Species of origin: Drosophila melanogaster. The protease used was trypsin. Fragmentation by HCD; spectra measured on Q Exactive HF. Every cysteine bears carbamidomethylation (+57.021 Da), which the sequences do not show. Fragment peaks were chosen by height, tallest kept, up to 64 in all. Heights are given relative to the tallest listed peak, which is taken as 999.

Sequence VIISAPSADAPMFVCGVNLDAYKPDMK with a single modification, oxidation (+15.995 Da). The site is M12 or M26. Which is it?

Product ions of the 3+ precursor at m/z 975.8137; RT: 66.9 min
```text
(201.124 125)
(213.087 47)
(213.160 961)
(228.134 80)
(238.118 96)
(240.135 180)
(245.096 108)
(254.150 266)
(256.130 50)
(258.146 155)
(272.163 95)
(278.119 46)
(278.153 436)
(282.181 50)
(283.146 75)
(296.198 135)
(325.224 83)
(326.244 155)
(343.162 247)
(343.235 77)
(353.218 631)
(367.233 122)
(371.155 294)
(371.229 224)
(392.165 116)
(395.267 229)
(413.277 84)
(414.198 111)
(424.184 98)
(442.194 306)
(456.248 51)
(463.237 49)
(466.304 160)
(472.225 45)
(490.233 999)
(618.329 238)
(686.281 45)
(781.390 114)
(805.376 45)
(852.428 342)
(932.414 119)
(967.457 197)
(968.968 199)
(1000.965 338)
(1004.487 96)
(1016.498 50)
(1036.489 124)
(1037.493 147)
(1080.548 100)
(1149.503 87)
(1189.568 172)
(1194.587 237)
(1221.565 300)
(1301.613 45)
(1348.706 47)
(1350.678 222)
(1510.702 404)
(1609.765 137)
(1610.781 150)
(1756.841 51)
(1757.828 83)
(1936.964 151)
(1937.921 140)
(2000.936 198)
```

Take y2 at 278.153, y4 at 490.233 and y13 at 1510.702: this evidence fits M12 and not M26. VIISAPSADAPM[Oxidation]FVCGVNLDAYKPDMK, with M12 as the site.

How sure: confident
Fragment ions: 201.12 IS internal; 213.09 PD internal; 213.16 b2; 228.13 NL internal; 238.12 SAP-H2O internal; 245.10 PM[Oxidation] internal; 254.15 ISA-H2O internal; 256.13 SAP internal; 272.16 ISA internal; 278.15 y2; 326.24 b3; 343.16 NLD internal; 371.16 PSAD internal; 392.17 PM[Oxidation]F internal; 395.27 b4-H2O; 413.28 b4; 414.20 NLDA internal; 442.19 PSADA internal; 466.30 b5-H2O; 472.23 y4-H2O; 490.23 y4; 618.33 y5; 781.39 y6; 852.43 y7; 967.46 y8; 968.97 y17-CH4SO(2+); 1000.97 y17(2+); 1004.49 y18-CH4SO(2+); 1036.49 y18(2+); 1080.55 y9; 1189.57 y22-CH4SO(2+); 1194.59 y10; 1221.57 y22(2+); 1350.68 y12; 1510.70 y13; 1609.77 y14; 1610.78 y14+i; 1756.84 y15; 2000.94 y17